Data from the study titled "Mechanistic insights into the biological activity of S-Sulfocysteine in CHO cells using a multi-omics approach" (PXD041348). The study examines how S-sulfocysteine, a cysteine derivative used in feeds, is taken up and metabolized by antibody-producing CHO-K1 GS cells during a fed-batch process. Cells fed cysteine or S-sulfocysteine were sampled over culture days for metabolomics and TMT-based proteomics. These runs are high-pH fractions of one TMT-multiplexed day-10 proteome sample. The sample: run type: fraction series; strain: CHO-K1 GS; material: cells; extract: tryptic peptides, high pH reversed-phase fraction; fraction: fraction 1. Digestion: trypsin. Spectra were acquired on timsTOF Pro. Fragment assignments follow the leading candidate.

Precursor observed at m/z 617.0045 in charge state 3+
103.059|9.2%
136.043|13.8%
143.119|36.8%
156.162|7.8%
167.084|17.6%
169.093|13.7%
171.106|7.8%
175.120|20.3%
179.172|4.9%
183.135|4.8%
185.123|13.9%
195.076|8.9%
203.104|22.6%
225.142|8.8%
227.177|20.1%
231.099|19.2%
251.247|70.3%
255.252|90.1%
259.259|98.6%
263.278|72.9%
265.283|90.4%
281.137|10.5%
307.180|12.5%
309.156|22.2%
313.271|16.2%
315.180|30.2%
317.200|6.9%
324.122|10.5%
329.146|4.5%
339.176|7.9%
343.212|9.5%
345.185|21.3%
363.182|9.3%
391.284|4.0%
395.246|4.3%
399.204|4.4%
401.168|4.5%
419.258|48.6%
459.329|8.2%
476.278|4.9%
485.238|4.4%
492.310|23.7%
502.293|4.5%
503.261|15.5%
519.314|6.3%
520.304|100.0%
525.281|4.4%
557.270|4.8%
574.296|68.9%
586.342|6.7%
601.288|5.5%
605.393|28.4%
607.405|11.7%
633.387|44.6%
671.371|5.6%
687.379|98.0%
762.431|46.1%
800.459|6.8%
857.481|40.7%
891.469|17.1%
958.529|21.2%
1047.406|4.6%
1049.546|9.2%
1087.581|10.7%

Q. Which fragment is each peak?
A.
y1: 175.12
internal ET-CO: 203.10
internal IL: 227.18
internal ET: 231.10
internal AEQ: 329.15
b1: 419.26
y4-H2O: 485.24
a2: 492.31
b2-H2O: 502.29
y4: 503.26
b2: 520.30
y5-NH3: 557.27
y5: 574.30
a3: 605.39
b3: 633.39
y6: 687.38
b4: 762.43
y7: 800.46
y8: 857.48
b5: 891.47
y9: 958.53
b7: 1049.55
y10: 1087.58

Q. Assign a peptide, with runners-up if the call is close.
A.
* (tmtpro)-NTIEETGILAEQAR	99%

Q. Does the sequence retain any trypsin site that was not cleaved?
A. None present.

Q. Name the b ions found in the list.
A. b1, b2, b3, b4, b5 and b7.

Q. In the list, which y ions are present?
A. y1, y4, y5, y6, y7, y8, y9 and y10.

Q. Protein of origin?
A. Laminin subunit gamma-1 (Lamc1, A0A8C2LYC0), residues 1120 to 1133; number of other genes with the same peptide: 1.